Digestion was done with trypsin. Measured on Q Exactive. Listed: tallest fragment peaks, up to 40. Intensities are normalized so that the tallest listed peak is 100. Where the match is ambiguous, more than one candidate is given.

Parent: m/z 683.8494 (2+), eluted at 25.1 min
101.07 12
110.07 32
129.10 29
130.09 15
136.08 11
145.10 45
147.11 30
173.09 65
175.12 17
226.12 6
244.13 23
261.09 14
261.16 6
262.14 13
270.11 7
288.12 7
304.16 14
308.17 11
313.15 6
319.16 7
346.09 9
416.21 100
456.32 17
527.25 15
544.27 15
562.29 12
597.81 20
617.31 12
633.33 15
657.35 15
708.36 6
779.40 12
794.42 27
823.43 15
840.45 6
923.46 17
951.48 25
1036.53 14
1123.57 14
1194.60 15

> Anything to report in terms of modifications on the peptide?
No reportable modification.

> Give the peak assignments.
147.11: y1 | 262.14: y2 | 319.16: y3 | 416.21: y4 | 544.27: y5 | 657.35: y6 | 794.42: y7 | 923.46: y8 | 1036.53: y9 | 1123.57: y10 | 562.29: y10^2 | 1194.60: y11 | 597.81: y11^2 | 633.33: y12^2 | 173.09: b2 | 244.13: b3 | 823.43: b8 | 951.48: b9 | 129.10: y1-H2O | 130.09: y1-NH3 | 527.25: y5-NH3 | 226.12: b3-H2O | 313.15: b4-H2O | 145.10: a2 | 270.11: internal-PGD | 101.07: Q immonium | 110.07: H immonium

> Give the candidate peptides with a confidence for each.
TAASLEHLQPGDK
Est. probability: 0.99
Other possibilities: none close

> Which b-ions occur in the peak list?
b2, b3, b8 and b9.

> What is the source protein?
Heat shock protein 70 family protein (MXAN_5323, Q1D1K0), residues 779 to 791.